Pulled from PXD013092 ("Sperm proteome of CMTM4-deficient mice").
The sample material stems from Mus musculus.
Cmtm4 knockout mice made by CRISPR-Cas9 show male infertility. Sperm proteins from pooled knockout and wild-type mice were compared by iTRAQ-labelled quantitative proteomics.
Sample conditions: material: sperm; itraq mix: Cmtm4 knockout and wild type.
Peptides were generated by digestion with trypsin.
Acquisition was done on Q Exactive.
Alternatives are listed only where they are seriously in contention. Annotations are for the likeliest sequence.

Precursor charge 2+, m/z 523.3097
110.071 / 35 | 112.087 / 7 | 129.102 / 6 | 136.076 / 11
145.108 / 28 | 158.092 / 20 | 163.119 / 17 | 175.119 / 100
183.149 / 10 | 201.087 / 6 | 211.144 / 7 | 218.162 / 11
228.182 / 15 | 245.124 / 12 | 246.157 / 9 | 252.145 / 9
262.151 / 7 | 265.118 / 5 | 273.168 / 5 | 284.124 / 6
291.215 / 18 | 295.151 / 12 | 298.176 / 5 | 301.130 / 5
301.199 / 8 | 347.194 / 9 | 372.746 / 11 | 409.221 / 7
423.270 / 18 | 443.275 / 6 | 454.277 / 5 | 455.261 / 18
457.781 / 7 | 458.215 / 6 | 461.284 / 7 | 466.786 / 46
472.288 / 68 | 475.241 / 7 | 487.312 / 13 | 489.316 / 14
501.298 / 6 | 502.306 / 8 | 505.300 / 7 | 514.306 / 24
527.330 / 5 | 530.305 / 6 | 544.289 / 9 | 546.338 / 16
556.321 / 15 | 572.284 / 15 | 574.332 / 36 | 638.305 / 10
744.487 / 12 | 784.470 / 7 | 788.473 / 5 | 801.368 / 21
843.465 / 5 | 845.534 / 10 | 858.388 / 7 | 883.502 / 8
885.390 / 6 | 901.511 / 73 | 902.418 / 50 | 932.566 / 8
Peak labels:
m/z 175.119: y1
m/z 262.151: y2
m/z 472.288: y4
m/z 744.487: y5
m/z 372.746: y5^2
m/z 845.534: y6
m/z 423.270: y6^2
m/z 932.566: y7
m/z 466.786: y7^2
m/z 201.087: b2
m/z 574.332: b4
m/z 784.470: b6
m/z 158.092: y1-NH3
m/z 245.124: y2-NH3
m/z 454.277: y4-H2O
m/z 455.261: y4-NH3
m/z 457.781: y7-H2O^2
m/z 284.124: b3-H2O
m/z 556.321: b4-H2O
m/z 546.338: a4
m/z 514.306: p-H2O^2
m/z 183.149: int PL-CO
m/z 211.144: int PL
m/z 298.176: int PLS
m/z 443.275: int STK(+144.10)-H2O
m/z 461.284: int STK(+144.10)
m/z 112.087: imm. R-NH3
m/z 145.108: whole tag
Candidates:
1. (+42.01)-ASTK(+144.10)PLSR, 99%
Chemical formula: C42[13C]3H80N13[15N]O14 | Calculated monoisotopic mass: 1044.6049 Da | Backbone bonds with an ion: 6 of 7 | From protein: Oxaloacetate tautomerase FAHD1, mitochondrial (Fahd1, Q8R0F8) | Protein positions: 2-9 | Precursor neutral mass: 1044.605 Da | Stretches of unproven order: P5-L6